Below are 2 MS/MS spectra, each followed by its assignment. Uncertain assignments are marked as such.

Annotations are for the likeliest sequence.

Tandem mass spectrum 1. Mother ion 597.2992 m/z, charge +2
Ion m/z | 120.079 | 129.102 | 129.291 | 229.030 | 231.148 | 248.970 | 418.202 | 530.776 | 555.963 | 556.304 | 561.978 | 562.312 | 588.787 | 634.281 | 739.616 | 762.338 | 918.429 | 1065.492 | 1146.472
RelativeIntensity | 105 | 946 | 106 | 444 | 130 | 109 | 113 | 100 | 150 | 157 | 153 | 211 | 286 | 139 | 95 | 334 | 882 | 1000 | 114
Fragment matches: y3 at 418.202 | y5 at 634.281 | y6 at 762.338 | y8 at 918.429 | y9 at 1065.492 | b9^2 at 530.776 | p-NH3^2 at 588.787 | imm. F at 120.079
Candidate sequences:
1) KFGVQSERQD: low, 50%
2) KFGVQTDRQD: low, 40%
The fragments do not clearly separate these candidates.
Precursor neutral mass: 1192.584 Da

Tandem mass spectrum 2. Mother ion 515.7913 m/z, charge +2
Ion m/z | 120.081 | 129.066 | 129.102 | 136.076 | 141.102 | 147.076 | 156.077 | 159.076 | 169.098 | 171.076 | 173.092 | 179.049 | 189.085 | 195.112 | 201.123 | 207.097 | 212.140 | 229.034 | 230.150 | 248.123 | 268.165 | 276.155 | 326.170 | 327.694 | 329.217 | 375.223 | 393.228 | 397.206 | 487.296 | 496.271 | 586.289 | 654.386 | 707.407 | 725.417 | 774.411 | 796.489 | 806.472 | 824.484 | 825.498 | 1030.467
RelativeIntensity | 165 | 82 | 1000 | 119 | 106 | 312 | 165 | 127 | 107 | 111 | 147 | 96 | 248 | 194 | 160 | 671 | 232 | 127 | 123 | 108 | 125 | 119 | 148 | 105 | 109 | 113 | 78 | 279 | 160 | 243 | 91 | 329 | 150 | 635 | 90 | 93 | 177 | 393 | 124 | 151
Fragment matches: y2 at 207.097 | b2 at 230.150 | b3 at 329.217 | b6 at 654.386 | b6^2 at 327.694 | b7 at 725.417 | b8 at 824.484 | y2-H2O at 189.085 | b2-H2O at 212.140 | b7-H2O at 707.407 | b8-H2O at 806.472 | a8 at 796.489 | PVE internal at 326.170 | PVEA internal at 397.206
Candidate sequences:
1) KTVPVEAVTS: very high, 99%
Bonds covered: 5 of 9
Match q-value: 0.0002
Precursor neutral mass: 1029.568 Da

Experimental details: The sample was obtained from Homo sapiens. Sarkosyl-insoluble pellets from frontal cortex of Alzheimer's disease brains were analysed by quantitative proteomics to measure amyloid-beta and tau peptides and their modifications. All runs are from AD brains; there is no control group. The protease here was Lys-N. Run on Orbitrap Eclipse, fragmented with HCD.